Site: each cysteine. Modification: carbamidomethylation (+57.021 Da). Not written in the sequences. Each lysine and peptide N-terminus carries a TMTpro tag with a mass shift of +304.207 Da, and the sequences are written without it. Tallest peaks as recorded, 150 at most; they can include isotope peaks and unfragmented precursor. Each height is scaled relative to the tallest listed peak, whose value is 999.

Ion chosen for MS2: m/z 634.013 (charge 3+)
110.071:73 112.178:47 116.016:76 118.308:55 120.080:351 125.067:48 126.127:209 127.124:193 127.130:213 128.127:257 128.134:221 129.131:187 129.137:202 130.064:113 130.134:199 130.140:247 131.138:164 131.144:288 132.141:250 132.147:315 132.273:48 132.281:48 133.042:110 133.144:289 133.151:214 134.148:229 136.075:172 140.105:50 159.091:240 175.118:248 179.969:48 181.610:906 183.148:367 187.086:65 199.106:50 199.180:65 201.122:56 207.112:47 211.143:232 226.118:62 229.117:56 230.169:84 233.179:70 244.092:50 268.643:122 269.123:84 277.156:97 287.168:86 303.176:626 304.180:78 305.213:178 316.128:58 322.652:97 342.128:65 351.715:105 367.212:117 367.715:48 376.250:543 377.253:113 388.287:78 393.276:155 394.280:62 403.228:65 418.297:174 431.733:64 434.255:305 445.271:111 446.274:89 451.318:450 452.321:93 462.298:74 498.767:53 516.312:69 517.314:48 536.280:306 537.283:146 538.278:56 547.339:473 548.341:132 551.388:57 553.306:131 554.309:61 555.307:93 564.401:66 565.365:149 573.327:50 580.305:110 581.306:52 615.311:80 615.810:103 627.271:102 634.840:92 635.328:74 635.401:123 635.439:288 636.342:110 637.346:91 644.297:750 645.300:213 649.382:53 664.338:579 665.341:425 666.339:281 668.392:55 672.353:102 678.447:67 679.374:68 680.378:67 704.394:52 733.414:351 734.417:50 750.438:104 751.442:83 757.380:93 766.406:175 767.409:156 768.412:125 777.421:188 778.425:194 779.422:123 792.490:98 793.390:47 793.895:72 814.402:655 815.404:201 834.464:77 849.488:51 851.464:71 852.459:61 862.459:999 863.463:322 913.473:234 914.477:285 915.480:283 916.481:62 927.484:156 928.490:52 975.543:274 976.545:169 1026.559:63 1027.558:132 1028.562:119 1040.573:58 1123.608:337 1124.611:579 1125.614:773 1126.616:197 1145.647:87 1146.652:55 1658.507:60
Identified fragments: {"175.118": "y1", "403.228": "y3", "516.312": "y4", "679.374": "y5", "766.406": "y6", "913.473": "y7", "1026.559": "y8", "1123.608": "y9", "376.250": "b1", "536.280": "b2", "664.338": "b3", "777.421": "b4", "553.306": "y9-H2O²⁺", "636.342": "a3", "120.080": "imm. F", "133.042": "imm. C(cam)", "136.075": "imm. Y", "305.213": "intact tag", "126.127": "reporter", "127.124": "reporter", "127.130": "reporter", "128.127": "reporter", "128.134": "reporter", "129.131": "reporter", "129.137": "reporter", "130.134": "reporter", "130.140": "reporter", "131.138": "reporter", "131.144": "reporter", "132.141": "reporter", "132.147": "reporter", "133.144": "reporter", "133.151": "reporter", "134.148": "reporter", "377.253": "b1+i", "517.314": "y4+i", "537.283": "b2+i", "637.346": "a3+i", "665.341": "b3+i", "666.339": "b3+2i", "767.409": "y6+i", "768.412": "y6+2i"}
Best match: ACQLPLFSYIVER (confidence 99%)
Formula: C81[13C]7H139N19[15N]2O23S
Intensity explained: 35%
Backbone bonds with an ion: 11 of 12
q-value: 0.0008
Organism: Homo sapiens
Observed mass: 1899.017 Da
Residues the ladder does not order: V11-E12
Probably co-isolated: EIWELIGIPEDQR/3 at m/z 634.68, with y2 303.176, b2 547.339, y5 644.297, b3 733.414, y6 757.380, y7 814.402, b4 862.459, y8 927.484, b5 975.543, y9 1040.573, b7 1145.647

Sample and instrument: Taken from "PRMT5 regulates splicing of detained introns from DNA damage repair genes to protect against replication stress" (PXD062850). In terms of species, the sample is from Homo sapiens. Sample conditions: material: Merkel cell carcinoma cells. Proteins were cut into peptides with trypsin. Note that the data were acquired on Orbitrap Eclipse with HCD fragmentation.